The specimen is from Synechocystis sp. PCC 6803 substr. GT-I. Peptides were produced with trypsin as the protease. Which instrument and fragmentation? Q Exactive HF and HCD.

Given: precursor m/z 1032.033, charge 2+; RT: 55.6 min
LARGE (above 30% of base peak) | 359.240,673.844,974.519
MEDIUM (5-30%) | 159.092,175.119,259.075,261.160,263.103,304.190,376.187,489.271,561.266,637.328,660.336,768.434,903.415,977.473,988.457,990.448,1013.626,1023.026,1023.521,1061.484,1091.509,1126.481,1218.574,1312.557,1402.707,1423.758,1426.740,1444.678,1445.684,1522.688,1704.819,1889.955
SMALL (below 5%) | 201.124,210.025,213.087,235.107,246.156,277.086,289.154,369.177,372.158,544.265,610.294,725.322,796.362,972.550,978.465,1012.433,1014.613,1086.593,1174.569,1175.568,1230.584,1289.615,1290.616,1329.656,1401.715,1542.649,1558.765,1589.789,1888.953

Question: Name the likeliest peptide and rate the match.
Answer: DFILLDVRNPNEYDIAR
Match confidence: very high

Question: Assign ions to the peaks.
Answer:
* 673.84 = y_11^2+
* 359.24 = y_3
* 974.52 = y_16^2+
* 1704.82 = b_14
* 1023.52 = prec-NH3^2+
* 175.12 = y_1
* 376.19 = b_3
* 263.10 = b_2
* 977.47 = y_8
* 637.33 = y_5
* 1023.03 = prec-H2O^2+
* 1091.51 = y_9
* 1426.74 = b_12
* 1445.68 = y_12-NH3 M+1
* 489.27 = b_4
* 1444.68 = y_12-NH3
* 261.16 = internal-FI
* 972.55 = b_8
* 1086.59 = b_9
* 1230.58 = y_10-NH3
* 1589.79 = b_13
* 246.16 = y_2
* 1329.66 = y_11-NH3
* 1888.95 = b_16
* 235.11 = a_2

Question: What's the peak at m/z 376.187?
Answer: At m/z 376.187: b_3, corresponding to the first 3 residues (DFI), charge 1+.